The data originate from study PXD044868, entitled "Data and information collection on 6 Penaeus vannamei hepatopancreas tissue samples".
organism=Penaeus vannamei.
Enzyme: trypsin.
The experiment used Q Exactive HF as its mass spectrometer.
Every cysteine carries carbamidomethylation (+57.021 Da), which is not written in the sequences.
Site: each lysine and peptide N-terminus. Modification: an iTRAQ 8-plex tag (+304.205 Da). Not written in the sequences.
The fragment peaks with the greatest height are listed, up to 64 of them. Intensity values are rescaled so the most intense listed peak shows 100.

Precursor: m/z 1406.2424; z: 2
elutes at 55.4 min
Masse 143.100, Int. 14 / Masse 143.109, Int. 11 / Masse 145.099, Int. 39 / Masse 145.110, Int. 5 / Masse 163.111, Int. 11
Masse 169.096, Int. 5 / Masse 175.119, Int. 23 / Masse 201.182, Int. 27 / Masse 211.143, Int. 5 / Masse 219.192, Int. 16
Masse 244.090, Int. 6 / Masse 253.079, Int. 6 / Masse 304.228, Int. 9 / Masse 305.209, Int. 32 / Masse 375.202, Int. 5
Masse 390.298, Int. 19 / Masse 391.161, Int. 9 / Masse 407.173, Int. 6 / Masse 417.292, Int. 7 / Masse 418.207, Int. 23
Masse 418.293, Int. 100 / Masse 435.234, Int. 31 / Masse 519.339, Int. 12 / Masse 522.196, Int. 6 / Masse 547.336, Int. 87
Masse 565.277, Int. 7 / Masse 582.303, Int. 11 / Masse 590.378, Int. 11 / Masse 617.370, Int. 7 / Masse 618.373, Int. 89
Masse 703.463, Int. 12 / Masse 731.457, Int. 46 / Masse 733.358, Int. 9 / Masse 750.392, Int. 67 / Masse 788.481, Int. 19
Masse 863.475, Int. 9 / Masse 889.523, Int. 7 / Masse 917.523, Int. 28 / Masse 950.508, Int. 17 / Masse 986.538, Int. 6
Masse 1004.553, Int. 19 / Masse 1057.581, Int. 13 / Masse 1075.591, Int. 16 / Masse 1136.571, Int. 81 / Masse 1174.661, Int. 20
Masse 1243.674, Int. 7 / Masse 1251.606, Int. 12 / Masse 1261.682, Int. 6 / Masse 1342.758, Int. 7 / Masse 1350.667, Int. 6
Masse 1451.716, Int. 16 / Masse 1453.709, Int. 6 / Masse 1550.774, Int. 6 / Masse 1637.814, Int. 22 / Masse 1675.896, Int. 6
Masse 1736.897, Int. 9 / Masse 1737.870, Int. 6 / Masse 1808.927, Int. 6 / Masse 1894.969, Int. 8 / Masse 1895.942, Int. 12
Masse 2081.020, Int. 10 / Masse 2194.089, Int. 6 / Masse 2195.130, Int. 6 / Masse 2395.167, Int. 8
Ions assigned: {"b1": 418.293, "b3": 618.373, "b2": 547.336, "y10": 1136.571, "y6": 750.392, "b4": 731.457, "y3": 435.234, "b6": 917.523, "y1": 175.119, "y3-NH3": 418.207, "y15": 1637.814, "b9": 1174.661, "b7": 1004.553, "b5": 788.481, "a1": 390.298, "y8": 950.508, "y13": 1451.716, "b8": 1075.591, "b8-H2O": 1057.581, "y11": 1251.606, "a2": 519.339, "a4": 703.463, "a3": 590.378, "y4": 582.303, "y20": 2081.020, "y6-NH3": 733.358, "y7": 863.475, "y16": 1736.897, "y18": 1894.969, "b10-H2O": 1243.674, "y4-NH3": 565.277, "b11-H2O": 1342.758, "a6": 889.523, "y12": 1350.667, "b7-H2O": 986.538, "b14": 1675.896, "b10": 1261.682, "y21": 2194.089, "y14": 1550.774, "internal PA": 169.096, "internal IP": 211.143}
Best hit: IEALGESAVSVTVDGESIPAFPYR
Chance of being right: 99%
PTMs: only the fixed ones; Monoisotopic mass: 2810.4645 Da; Cleavages seen: 20 of 23; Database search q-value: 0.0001; Organism: Penaeus vannamei; Precursor neutral mass: 2810.470 Da; Cleavage: one end was not made by the enzyme